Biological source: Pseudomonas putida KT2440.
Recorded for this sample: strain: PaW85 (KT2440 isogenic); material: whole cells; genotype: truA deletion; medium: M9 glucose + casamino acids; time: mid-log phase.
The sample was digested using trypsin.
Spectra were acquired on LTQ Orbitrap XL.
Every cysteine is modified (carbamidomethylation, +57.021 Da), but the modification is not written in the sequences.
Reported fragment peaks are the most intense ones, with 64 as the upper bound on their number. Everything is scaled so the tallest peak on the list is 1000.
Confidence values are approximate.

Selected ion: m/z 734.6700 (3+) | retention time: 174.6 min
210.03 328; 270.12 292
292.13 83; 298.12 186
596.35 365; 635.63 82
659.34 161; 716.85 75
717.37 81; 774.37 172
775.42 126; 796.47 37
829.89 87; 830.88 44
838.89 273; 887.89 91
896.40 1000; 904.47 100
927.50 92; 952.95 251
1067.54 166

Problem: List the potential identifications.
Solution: [-17.0265]-QWLDEDDHLYEETLREK
Est. probability: 99%

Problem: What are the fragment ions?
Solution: 896.40 = y(14)²⁺; 270.12 = a(2); 838.89 = y(13)²⁺; 952.95 = y(15)²⁺; 298.12 = b(2); 774.37 = y(12)²⁺; 1067.54 = y(8); 659.34 = y(10)²⁺; 775.42 = y(6); 904.47 = y(7); 887.89 = y(14)-NH3²⁺; 829.89 = y(13)-H2O²⁺; 635.63 = y(15)³⁺; 716.85 = y(11)²⁺